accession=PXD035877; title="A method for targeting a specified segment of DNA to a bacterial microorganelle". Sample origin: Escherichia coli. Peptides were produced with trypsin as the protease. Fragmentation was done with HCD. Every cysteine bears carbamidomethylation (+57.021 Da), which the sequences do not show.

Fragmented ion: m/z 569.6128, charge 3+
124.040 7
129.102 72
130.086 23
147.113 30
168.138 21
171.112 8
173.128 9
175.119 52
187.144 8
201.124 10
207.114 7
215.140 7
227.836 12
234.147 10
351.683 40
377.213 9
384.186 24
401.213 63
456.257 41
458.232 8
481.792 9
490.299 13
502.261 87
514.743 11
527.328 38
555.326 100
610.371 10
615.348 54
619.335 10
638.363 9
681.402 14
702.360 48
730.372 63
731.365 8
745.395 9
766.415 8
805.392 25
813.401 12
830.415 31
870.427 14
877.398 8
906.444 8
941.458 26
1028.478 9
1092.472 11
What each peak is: 175.119 -> y1 +R; 401.213 -> y3 +PE; 502.261 -> y4 +T; 615.348 -> y5 +I; 730.372 -> y6 +D; 877.398 -> y7 +M(+15.99); 456.257 -> b4; 555.326 -> b5 +V; 702.360 -> b6 +M(+15.99); 351.683 -> b6^2; 830.415 -> b8 +AG; 1092.472 -> b10 +M(+15.99)D; 384.186 -> y3-17; 870.427 -> y8-64; 638.363 -> b6-64; 766.415 -> b8-64; 813.401 -> b8-17; 1028.478 -> b10-64; 527.328 -> a5; 171.112 -> int AV; 187.144 -> int IT-28; 215.140 -> int IT
Top hit: RVEAVM(+15.99)AGM(+15.99)DITPER
P(correct): 99%
Mods: oxidation on M6 and oxidation on M9; Elemental formula: C69H119N21O25S2; Calculated monoisotopic mass: 1705.8127 Da; Precursor mass error: +2.2 ppm; Bond coverage: 9 of 14; Protein match: Putative ABC transporter arginine-binding protein 2 (artI, P30859); Organism: Escherichia coli